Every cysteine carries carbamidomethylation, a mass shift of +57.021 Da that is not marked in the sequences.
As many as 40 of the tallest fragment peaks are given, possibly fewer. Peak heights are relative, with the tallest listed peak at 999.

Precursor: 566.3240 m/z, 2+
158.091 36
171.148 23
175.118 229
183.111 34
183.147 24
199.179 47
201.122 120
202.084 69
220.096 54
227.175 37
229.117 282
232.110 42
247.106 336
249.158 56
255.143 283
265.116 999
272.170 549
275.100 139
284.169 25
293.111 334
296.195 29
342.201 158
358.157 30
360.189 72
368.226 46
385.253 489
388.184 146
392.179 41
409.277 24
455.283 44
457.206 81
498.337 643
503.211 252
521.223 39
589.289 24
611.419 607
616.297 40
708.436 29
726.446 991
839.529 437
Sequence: no peptide assigned

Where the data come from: The peptides come from proteins digested with trypsin. Mass spectrometer: Q Exactive. Fragmentation method: HCD.